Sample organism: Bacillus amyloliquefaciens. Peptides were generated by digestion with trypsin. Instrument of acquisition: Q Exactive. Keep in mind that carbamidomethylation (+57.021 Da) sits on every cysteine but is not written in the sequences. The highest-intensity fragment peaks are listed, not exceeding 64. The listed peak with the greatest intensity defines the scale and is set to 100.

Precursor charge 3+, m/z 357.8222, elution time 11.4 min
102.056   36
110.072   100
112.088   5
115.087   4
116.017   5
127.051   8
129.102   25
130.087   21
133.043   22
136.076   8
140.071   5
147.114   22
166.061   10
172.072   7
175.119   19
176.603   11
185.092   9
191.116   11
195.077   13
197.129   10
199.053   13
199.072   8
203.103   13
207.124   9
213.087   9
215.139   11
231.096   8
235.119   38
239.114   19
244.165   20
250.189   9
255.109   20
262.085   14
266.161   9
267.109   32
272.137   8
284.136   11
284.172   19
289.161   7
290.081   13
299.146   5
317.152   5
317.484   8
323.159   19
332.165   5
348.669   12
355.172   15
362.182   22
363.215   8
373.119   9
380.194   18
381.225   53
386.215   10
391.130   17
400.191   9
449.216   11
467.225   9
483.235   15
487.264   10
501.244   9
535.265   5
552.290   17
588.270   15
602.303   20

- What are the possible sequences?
  - CETEGNPHK - 99%

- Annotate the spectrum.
  147.114 y(1); 284.172 y(2); 381.225 y(3); 191.116 y(3)++; 552.290 y(5); 290.081 b(2); 391.130 b(3); 129.102 y(1)-H2O; 130.087 y(1)-NH3; 266.161 y(2)-H2O; 363.215 y(3)-H2O; 535.265 y(5)-NH3; 332.165 y(6)-H2O++; 373.119 b(3)-H2O; 133.043 a(1); 262.085 a(2); 102.056 imm E; 110.072 imm H

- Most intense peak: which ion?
  The signal at m/z 110.072 corresponds to imm H, namely the immonium ion of histidine.

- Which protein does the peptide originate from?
  Peptidyl-prolyl cis-trans isomerase (PV946_01615, A0A9Q3QJE4), residues 72 to 80; number of other genes with the same peptide: 1.

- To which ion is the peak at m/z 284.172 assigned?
  The m/z 284.172 peak is y(2), meaning the last 2 residues (HK), charge 1+.